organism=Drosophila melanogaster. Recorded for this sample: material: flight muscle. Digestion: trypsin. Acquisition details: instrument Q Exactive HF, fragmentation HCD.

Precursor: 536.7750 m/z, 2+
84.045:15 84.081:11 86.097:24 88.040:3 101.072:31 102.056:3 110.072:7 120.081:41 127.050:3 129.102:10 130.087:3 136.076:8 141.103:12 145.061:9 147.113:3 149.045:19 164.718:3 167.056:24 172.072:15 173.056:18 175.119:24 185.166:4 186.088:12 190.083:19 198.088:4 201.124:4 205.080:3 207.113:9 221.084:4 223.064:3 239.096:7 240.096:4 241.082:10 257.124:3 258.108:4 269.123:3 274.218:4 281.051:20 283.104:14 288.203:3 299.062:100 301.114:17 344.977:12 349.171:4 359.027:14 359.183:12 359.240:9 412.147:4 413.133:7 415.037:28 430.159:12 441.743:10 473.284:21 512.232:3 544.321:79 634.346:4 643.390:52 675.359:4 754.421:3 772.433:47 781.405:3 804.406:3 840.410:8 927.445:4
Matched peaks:
| m/z | ion |
|---|---|
| 175.119 | y1 |
| 288.203 | y2 |
| 359.240 | y3 |
| 473.284 | y4 |
| 544.321 | y5 |
| 643.390 | y6 |
| 772.433 | y7 |
| 173.056 | b2 |
| 301.114 | b3 |
| 430.159 | b4 |
| 754.421 | y7-H2O |
| 441.743 | y8-H2O^2+ |
| 283.104 | b3-H2O |
| 412.147 | b4-H2O |
| 413.133 | b4-NH3 |
| 88.040 | a1 |
| 145.061 | a2 |
| 186.088 | int. GQ |
| 240.096 | int. QE-H2O |
| 257.124 | int. ANA |
| 258.108 | int. QE |
| 84.045 | imm(E-H2O) |
| 86.097 | imm(L/I) |
| 101.072 | imm(Q) |
| 102.056 | imm(E) |
Proposed sequence: DGQEVANALR
Certainty: 99%
Mods: none | Molecular formula: C43H73N15O17 | Calculated monoisotopic mass: 1071.5309 Da | Error: +4.2 ppm | Intensity explained: 49% | Bond coverage: 8 of 9 | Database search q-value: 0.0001 | Protein match: Beta galactosidase, isoform A (Gal, Q9VMJ5) | Residues: 300-309 | Organism: Drosophila melanogaster